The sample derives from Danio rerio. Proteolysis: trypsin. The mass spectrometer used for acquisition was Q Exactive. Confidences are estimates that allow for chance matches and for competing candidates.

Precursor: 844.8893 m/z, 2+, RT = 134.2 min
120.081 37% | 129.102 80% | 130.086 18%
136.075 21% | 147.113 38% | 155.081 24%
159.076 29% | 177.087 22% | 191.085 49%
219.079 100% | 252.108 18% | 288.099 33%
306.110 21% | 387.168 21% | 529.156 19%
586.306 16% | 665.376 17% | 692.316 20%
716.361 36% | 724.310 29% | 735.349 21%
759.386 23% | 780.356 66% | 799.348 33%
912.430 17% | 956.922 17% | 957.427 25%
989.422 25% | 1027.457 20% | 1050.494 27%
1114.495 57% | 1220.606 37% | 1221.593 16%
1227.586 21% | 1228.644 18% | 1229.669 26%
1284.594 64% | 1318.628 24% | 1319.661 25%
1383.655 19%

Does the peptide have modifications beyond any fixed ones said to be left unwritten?
Yep: oxidation on M1 and oxidation on M11.

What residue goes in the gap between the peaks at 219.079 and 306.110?
The peaks are 87.031 apart, matching serine (S) with residue mass 87.032.

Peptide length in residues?
The peptide is 16 residues long.

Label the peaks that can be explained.
147.11 (y1) | 799.35 (y7) | 912.43 (y8) | 1027.46 (y9) | 1114.50 (y10) | 1227.59 (y11) | 1284.59 (y12) | 1383.66 (y13) | 219.08 (b2) | 306.11 (b3) | 129.10 (y1-H2O) | 130.09 (y1-NH3) | 735.35 (y7-CH4SO) | 1050.49 (y10-CH4SO) | 1319.66 (y13-CH4SO) | 155.08 (b2-CH4SO) | 288.10 (b3-H2O) | 387.17 (b4-H2O) | 191.09 (a2) | 159.08 (int AS)

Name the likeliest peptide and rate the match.
1. M(+15.99)ASVGLSDISM(+15.99)DTTTK (99%)

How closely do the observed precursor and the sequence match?
Error in ppm: -0.2 (calculated m/z 844.8895).